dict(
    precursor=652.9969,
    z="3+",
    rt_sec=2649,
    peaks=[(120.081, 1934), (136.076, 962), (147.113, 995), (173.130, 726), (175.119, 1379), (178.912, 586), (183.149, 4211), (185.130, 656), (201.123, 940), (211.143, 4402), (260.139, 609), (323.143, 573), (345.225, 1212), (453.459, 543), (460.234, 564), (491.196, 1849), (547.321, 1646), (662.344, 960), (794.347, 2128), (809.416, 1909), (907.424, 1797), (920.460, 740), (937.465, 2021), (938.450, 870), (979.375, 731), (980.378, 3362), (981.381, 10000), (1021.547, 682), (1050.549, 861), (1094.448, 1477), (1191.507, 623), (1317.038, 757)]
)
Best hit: GHQIEDNLLQFDLATSR (99%)
Theoretical neutral mass: 1955.9701 Da
Precursor error: -0.6 ppm
Share of listed intensity explained: 31%
Bond coverage: 8 of 16
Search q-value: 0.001
From protein: Basic 7S globulin-like (OLEA9_A000462, A0A8S0VLB5)
Protein positions: 397-413
Termini: one end was not made by the enzyme
Interpreted peaks: 120.081: F immonium, 175.119: y(1), 323.143: b(3), 460.234: y(8)-18^2, 547.321: y(5), 662.344: y(6), 794.347: b(7), 809.416: y(7), 907.424: b(8), 920.460: y(8)-17, 937.465: y(8), 1050.549: y(9)

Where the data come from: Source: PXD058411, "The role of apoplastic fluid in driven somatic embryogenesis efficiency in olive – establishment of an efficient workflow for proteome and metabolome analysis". The sample was prepared from Olea europaea subsp. europaea. Conditioned medium centrifuged, filtered (0.45/0.22 µm), lyophilized, TCA/acetone precipitated (or loaded directly), S-Trap trypsin digestion, C18 StageTip cleanup; nanoLC on 50 cm C18, 90 min gradient, Orbitrap Exploris 240 positive DDA top20 HCD. Experimental condition: strain: cultivar Galega vulgar, embryogenic line; material: conditioned culture medium (secretome). Protein digestion was performed with trypsin. Measurements were performed with Orbitrap Exploris 240 as the instrument.